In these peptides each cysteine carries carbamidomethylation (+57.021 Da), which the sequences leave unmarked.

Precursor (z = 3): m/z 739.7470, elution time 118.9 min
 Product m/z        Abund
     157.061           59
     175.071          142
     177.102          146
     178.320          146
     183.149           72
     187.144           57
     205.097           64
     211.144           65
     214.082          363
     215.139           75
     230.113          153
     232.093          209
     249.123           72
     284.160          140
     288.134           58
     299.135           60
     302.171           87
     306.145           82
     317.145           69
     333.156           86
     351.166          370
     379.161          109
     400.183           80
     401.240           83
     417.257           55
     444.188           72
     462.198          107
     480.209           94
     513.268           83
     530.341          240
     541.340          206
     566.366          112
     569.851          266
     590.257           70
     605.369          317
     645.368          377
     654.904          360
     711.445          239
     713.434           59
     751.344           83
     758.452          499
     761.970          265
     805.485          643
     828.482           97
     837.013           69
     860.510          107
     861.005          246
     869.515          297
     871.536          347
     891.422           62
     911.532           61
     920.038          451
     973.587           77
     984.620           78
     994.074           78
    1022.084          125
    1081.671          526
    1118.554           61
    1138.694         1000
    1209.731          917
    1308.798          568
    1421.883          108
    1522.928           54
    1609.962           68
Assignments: {"157.061": "b2-H2O", "175.071": "b2", "177.102": "int(GF-CO)", "183.149": "int(PL-CO)", "187.144": "int(TI-CO)", "205.097": "int(GF)", "211.144": "int(PL)", "214.082": "b3-H2O", "215.139": "int(TI)", "230.113": "int(TQ)", "232.093": "b3", "249.123": "int(FT)", "284.160": "int(STI-H2O)", "288.134": "int(GFT-H2O)", "299.135": "int(TQS-H2O)", "302.171": "int(STI)", "306.145": "int(GFT)", "317.145": "int(TQS)", "351.166": "a4", "379.161": "b4", "401.240": "int(STIV)", "417.257": "y3", "462.198": "b5-H2O", "480.209": "b5", "530.341": "y4", "541.340": "y9 2+", "569.851": "y10 2+", "590.257": "b6-H2O", "605.369": "y11 2+", "645.368": "y5", "654.904": "y12 2+", "711.445": "y13 2+", "758.452": "y6", "761.970": "y14 2+", "805.485": "y15 2+", "860.510": "y16-H2O 2+", "861.005": "y16-NH3 2+", "869.515": "y16 2+", "871.536": "y7", "891.422": "b9-H2O", "911.532": "y17-NH3 2+", "920.038": "y17 2+", "984.620": "y8", "1022.084": "y19 2+", "1081.671": "y9", "1118.554": "b12-H2O", "1138.694": "y10", "1209.731": "y11", "1308.798": "y12", "1421.883": "y13", "1522.928": "y14", "1609.962": "y15"}
Likeliest peptide: SSGFTQSTIVAGPLLLDLNRK [0.99]
Precursor error: +1.2 ppm; Matched intensity: 92%; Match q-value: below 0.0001; Measured neutral mass: 2216.219 Da; Order not fixed by the main ion series: N19-K21

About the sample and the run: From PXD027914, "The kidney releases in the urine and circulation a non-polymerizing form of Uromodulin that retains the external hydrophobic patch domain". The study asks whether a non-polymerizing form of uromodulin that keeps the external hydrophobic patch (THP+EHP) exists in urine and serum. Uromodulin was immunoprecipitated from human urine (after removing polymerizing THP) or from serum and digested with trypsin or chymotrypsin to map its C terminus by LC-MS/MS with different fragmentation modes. Conditions of this sample: organism: Homo sapiens; method: Orbitrap Fusion Lumos, trypsin digest, EThcD. For digestion, trypsin was used. Peptide fragmentation: HCD.